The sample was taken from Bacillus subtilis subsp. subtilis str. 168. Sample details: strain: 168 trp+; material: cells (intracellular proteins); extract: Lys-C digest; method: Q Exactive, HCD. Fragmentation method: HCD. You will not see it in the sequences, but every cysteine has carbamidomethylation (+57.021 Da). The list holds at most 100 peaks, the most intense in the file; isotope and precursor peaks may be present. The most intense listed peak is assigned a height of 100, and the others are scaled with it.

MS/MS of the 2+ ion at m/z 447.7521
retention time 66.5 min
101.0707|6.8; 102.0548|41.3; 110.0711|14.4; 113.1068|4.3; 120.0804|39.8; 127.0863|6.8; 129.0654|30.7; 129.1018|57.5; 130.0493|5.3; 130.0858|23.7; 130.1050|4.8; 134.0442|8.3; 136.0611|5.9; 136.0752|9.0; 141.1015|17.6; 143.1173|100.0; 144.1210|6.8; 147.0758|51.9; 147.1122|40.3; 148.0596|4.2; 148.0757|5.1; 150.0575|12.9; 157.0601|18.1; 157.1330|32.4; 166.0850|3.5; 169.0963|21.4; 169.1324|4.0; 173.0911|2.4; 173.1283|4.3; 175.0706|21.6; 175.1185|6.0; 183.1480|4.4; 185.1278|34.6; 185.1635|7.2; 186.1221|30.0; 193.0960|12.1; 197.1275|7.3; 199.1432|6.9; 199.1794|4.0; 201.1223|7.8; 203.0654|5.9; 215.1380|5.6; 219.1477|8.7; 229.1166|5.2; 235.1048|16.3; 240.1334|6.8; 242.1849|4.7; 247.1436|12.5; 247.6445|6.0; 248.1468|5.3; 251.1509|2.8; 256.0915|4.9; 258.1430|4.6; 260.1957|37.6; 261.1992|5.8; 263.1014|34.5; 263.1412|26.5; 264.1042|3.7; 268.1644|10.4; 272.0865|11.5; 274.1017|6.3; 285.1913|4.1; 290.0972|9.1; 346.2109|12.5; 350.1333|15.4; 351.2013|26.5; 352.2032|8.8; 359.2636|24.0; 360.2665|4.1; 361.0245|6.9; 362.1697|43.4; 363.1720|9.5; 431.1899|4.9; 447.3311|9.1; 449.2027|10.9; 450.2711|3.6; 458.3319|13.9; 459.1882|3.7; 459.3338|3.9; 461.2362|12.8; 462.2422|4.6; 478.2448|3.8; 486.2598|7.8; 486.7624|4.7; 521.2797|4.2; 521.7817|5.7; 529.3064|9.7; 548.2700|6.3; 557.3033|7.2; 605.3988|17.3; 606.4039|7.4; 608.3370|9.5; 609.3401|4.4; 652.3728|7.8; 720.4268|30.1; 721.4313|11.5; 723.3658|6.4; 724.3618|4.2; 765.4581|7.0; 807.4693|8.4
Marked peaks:
120.08  imm. F
129.10  y1-H2O
130.09  y1-NH3
130.11  y1-H2O iso1
147.08  a2
147.11  y1
157.06  b2-H2O
175.07  b2
242.18  y2-H2O
260.20  y2
261.20  y2 iso1
272.09  b3-H2O
290.10  b3
346.21  internal-FVV
350.13  internal-SDF
359.26  y3
360.27  y3 iso1
362.17  internal-DFV
363.17  internal-DFV iso1
449.20  internal-SDFV
458.33  y4
459.33  y4 iso1
461.24  internal-DFVV
462.24  internal-DFVV iso1
605.40  y5
606.40  y5 iso1
720.43  y6
721.43  y6 iso1
Top candidate: SSDFVVIK, 0.99
PTMs: none | Theoretical neutral mass: 893.4858 Da | Precursor mass error: +4.3 ppm | Bond coverage: 6 of 7 | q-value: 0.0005 | Species: Bacillus subtilis | Observed mass: 893.490 Da | Peptide ends: one end was not made by the enzyme | Order not shown by the fragments: none